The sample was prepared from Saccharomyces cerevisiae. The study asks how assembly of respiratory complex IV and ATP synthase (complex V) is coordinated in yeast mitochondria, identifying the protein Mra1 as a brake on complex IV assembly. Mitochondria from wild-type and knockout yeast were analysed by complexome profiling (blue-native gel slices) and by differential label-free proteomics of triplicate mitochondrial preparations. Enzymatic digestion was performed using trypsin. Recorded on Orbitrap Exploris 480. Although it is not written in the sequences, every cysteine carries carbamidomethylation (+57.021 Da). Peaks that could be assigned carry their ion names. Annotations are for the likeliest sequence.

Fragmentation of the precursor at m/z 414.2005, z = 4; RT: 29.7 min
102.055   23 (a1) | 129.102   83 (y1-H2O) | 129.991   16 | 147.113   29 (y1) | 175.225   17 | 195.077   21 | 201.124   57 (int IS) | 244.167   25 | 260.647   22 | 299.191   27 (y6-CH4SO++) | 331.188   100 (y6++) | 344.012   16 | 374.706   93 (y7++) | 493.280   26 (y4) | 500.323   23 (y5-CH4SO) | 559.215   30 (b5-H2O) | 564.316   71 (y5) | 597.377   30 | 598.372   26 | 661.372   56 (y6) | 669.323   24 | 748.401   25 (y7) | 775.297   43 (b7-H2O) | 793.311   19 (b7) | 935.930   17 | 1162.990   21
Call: EM[Oxidation]KGDTDISPAAM[Oxidation]KK
Est. probability: 90%
Elemental formula: C67H116N18O26S2
Precursor error: -1.2 ppm
Share of listed intensity explained: 75%
Neutral mass: 1652.773 Da
Order not fixed by the main ion series: E1-D7, A12-K14